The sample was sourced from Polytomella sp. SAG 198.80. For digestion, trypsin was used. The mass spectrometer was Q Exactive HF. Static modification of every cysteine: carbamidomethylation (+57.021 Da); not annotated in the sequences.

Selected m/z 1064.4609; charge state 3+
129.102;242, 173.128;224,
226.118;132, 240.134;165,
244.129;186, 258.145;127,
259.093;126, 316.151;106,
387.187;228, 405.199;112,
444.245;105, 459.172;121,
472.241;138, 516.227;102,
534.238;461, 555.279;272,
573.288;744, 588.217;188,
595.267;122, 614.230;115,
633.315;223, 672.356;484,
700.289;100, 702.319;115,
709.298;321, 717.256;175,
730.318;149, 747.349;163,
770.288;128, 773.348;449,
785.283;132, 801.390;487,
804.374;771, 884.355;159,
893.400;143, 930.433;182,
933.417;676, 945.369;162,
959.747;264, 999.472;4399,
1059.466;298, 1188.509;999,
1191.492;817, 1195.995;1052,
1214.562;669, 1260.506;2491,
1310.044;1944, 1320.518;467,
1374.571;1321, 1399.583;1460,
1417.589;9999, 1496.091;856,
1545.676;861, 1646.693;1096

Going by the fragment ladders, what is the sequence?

The neutral mass of the precursor (m/z 1064.4609, 3+) is 3190.361 Da.

y ions in order from the C-terminus, measured from water plus a proton (19.018):
y? 405.199: +386.181 = an unresolved gap
y? 534.238: +129.039 = E
y? 633.315: +99.077 = V
y? 747.349: +114.034 = N
y? 804.374: +57.025 = G
y? 933.417: +129.043 = E
y? 1191.492: +258.075 = a gap consistent with E + E
y? 1320.518: +129.026 = E
y? 1417.589: +97.071 = P
y? 1545.676: +128.087 = K
Going from the last y ion to the whole peptide (MH+): 1645.69 = an unresolved gap

b ladder from the N-terminus, baseline proton = 1.007:
b? 316.151: +315.144 = an unresolved gap
b? 444.245: +128.094 = K
b? 573.288: +129.043 = E
b? 672.356: +99.068 = V
b? 801.390: +129.034 = E
b? 930.433: +129.043 = E
b? 1059.466: +129.033 = E
b? 1188.509: +129.043 = E
b? 1646.693: +458.184 = an unresolved gap

The steps fix [gap 315.144]KEVEEEE[gap 458.184]KPE[gap 258.075]EGNVE[gap 386.181], where a mass stands for residues that they leave open.

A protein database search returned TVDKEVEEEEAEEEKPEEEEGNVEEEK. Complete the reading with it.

TVD weighs 315.143, for the gap of 315.144.
AEEE weighs 458.165, for the gap of 458.184.
EE weighs 258.085, for the gap of 258.075.
EEK weighs 386.180, for the gap of 386.181.
The whole peptide comes to 3190.368 Da, against 3190.361 measured.

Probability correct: 99%
Fragment assignments:
  405.199 y3
  534.238 y4
  633.315 y5
  747.349 y6
  804.374 y7
  933.417 y8
  1191.492 y10
  1320.518 y11
  1417.589 y12
  709.298 y12++
  1545.676 y13
  773.348 y13++
  1195.995 y20++
  1260.506 y21++
  1310.044 y22++
  1374.571 y23++
  316.151 b3
  444.245 b4
  573.288 b5
  672.356 b6
  801.390 b7
  930.433 b8
  1059.466 b9
  1188.509 b10
  1646.693 b14
  129.102 y1-H2O
  258.145 y2-H2O
  387.187 y3-H2O
  516.227 y4-H2O
  730.318 y6-NH3
  1399.583 y12-H2O
  700.289 y12-H2O++
  893.400 y15-H2O++
  555.279 b5-H2O
  173.128 a2
  244.129 int DK
  259.093 int EE
  459.172 int EEEA
  472.241 int VDKE
  614.230 int PEEEE